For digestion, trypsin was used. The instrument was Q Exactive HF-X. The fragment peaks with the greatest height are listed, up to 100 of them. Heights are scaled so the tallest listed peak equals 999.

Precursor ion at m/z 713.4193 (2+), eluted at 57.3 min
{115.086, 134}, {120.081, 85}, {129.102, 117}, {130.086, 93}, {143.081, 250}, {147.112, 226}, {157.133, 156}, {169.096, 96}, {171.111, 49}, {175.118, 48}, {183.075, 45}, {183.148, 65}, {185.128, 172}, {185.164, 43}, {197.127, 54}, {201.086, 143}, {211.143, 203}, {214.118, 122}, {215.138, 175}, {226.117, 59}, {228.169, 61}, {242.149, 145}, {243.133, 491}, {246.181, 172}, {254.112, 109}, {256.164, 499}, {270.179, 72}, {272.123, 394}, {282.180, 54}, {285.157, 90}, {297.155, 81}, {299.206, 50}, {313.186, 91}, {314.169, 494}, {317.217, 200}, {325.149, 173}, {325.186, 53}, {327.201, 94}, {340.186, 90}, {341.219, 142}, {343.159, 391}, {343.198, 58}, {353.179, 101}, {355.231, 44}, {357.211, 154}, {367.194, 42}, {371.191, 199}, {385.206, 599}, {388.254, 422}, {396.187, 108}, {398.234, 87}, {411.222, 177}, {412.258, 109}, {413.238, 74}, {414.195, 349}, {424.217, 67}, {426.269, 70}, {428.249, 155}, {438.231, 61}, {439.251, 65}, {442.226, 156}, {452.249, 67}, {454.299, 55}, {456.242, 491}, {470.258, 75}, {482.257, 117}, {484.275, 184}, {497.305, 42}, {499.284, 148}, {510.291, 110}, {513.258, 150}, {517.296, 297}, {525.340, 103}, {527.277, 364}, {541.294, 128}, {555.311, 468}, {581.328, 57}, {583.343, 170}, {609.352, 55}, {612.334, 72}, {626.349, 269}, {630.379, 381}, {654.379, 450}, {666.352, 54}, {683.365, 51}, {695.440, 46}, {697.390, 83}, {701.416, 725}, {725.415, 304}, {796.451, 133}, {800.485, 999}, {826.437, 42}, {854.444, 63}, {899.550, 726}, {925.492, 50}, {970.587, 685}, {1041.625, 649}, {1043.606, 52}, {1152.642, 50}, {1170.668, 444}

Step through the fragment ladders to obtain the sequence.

With m/z 713.4193 and charge 2+, the precursor has a neutral mass of 1424.824 Da.

y ions read from the C-terminal end; the starting point is water plus a proton (19.018):
y1 147.112: +128.094 = K
y2 246.181: +99.069 = V
y3 317.217: +71.036 = A
y4 388.254: +71.037 = A
y5 517.296: +129.042 = E
y6 630.379: +113.083 = L/I
y7 701.416: +71.037 = A
y8 800.485: +99.069 = V
y9 899.550: +99.065 = V
y10 970.587: +71.037 = A
y11 1041.625: +71.038 = A
y12 1170.668: +129.043 = E
MH+ minus the last y ion: 255.16 = maybe R + V; order not shown

The b ladder begins at 1.007 (a proton) and is read from the N-terminus:
b2 143.081: +142.074 = a gap consistent with A + A
b3 256.164: +113.083 = L/I
b4 385.206: +129.042 = E
b5 456.242: +71.036 = A
b6 527.277: +71.035 = A
b7 626.349: +99.072 = V
b8 725.415: +99.066 = V
b9 796.451: +71.036 = A

So far the sequence reads <gap 142.074>LEAAVVALEAAVK, with masses in place of the unread parts. I and L are not distinguished.

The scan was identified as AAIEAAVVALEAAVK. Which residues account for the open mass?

142.074: AA, 142.074 by calculation
The peptide's calculated mass is 1424.824 Da.

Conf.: firm
Peaks accounted for:
147.112 y1
246.181 y2
317.217 y3
388.254 y4
517.296 y5
630.379 y6
701.416 y7
800.485 y8
899.550 y9
970.587 y10
1041.625 y11
1170.668 y12
143.081 b2
256.164 b3
385.206 b4
456.242 b5
527.277 b6
626.349 b7
725.415 b8
796.451 b9
129.102 y1-H2O
130.086 y1-NH3
299.206 y3-H2O
499.284 y5-H2O
367.194 b4-H2O
438.231 b5-H2O
115.086 a2
228.169 a3
357.211 a4
428.249 a5
157.133 internal AI-CO
171.111 internal AV
183.075 internal EA-H2O
185.128 internal AI
201.086 internal EA
215.138 internal IE-CO
242.149 internal AAV
243.133 internal IE
254.112 internal EAA-H2O
270.179 internal AVV
272.123 internal EAA
314.169 internal AIE
341.219 internal AAVV
371.191 internal EAAV
413.238 internal VALE